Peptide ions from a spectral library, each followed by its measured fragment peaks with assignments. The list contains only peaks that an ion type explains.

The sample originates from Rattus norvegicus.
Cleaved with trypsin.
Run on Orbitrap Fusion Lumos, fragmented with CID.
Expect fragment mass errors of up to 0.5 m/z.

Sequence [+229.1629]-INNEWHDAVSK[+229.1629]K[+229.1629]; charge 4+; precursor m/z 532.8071
343.18:13.3 <b1>
376.27:12.5 <y1>
410.91:21.7 <y3²⁺>
415.07:65.5 <y7³⁺>
460.39:26.3 <y4²⁺>
477.12:76.2 <y8³⁺>
495.80:71.5 <y5²⁺>
512.39:27.0 <b6²⁺>
528.46:13.3 <precursor-H2O⁴⁺>
553.30:100.0 <y6²⁺>
569.94:35.8 <b7²⁺>
605.40:16.1 <b8²⁺>
621.82:45.0 <y7²⁺>
700.39:62.6 <b4>
701.39:19.0 <b4 M+1>
714.96:9.7 <y8²⁺>
886.44:26.7 <b5>
887.51:12.0 <b5 M+1>
Certainty: 99%

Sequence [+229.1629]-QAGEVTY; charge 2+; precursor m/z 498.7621
165.07:5.8 <y1-NH3>
182.06:29.0 <y1>
265.06:3.7 <y2-H2O>
283.09:56.0 <y2>
382.16:11.7 <y3>
429.26:2.5 <b2>
486.32:2.9 <b3>
489.78:90.3 <precursor-H2O²⁺>
615.33:19.3 <b4>
639.22:4.0 <y6>
714.36:95.2 <b5>
797.38:3.8 <b6-H2O>
815.44:100.0 <b6>
Certainty: 99%